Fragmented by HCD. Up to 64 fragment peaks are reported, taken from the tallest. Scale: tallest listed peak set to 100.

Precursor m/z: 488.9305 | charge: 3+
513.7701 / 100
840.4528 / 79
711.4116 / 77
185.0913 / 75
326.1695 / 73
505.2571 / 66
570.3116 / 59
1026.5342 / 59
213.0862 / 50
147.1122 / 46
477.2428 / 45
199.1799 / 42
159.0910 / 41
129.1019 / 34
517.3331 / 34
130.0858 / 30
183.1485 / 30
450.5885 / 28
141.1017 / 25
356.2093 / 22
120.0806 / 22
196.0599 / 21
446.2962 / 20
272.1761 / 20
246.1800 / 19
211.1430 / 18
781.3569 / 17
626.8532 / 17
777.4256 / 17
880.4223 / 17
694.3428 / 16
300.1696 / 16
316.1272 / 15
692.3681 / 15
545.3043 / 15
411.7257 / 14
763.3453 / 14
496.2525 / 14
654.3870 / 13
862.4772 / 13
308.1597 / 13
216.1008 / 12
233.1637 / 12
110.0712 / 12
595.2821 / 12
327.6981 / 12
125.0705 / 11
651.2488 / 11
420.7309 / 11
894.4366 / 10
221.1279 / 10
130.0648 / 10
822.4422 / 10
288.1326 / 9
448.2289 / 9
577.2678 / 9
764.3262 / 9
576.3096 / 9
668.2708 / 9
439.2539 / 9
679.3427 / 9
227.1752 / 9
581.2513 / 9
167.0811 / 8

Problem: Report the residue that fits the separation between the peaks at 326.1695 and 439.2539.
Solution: Gap: 113.0844 | Match: leucine or isoleucine (L/I) | Residue mass: 113.0841

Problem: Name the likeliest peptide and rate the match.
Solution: DPLIWEGHASIVK - confident, 99%

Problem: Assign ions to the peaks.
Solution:
147.1122  y1
246.1800  y2
446.2962  y4
517.3331  y5
654.3870  y6
327.6981  y6^2+
711.4116  y7
356.2093  y7^2+
840.4528  y8
420.7309  y8^2+
1026.5342  y9
513.7701  y9^2+
570.3116  y10^2+
626.8532  y11^2+
450.5885  y12^3+
213.0862  b2
326.1695  b3
439.2539  b4
129.1019  y1-18
130.0858  y1-17
822.4422  y8-18
411.7257  y8-18^2+
505.2571  y9-17^2+
308.1597  b3-18
185.0913  a2
183.1485  internal-PL-28
199.1799  internal-LI-28
211.1430  internal-PL
227.1752  internal-LI
272.1761  internal-IW-28
288.1326  internal-WE-28
300.1696  internal-IW
316.1272  internal-WE
110.0712  imm(H)
159.0910  imm(W)